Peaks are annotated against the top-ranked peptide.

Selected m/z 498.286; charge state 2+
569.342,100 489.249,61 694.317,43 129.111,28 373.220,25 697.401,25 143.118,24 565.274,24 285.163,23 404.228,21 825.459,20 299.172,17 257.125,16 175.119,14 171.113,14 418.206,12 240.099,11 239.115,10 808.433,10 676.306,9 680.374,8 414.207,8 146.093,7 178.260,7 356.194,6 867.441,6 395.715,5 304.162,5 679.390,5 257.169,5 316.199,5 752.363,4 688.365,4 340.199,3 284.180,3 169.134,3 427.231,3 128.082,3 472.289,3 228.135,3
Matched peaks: 175.12: y(1) +R; 373.22: y(3) +PT; 472.29: y(4) +V; 569.34: y(5) +P; 697.40: y(6) +Q; 825.46: y(7) +Q; 171.11: b(2) +AV; 299.17: b(3) +Q; 427.23: b(4) +Q; 356.19: y(3)-NH3; 228.14: y(4)-NH3(2+); 679.39: y(6)-H2O; 680.37: y(6)-NH3; 340.20: y(6)-H2O(2+); 808.43: y(7)-NH3; 404.23: y(7)-H2O(2+); 143.12: a(2); 257.13: int QQ
Sequence: AVQQPVPTR (prob. 0.99)
Modifications: none
Share of listed intensity explained: 53%
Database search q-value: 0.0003
Precursor neutral mass: 994.557 Da
Order taken from the database: A1-V2, P7-T8

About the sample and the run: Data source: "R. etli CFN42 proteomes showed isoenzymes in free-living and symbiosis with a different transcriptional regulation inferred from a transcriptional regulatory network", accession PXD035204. This one is from Rhizobium etli CFN 42. Conditions of this sample: strain: CFN42; material: free-living cells; setting: free-living culture; time: 6 h growth; medium: minimal medium with ammonium chloride and succinate. Enzymatic digestion was performed using trypsin. Instrument = LTQ; fragmentation = HCD.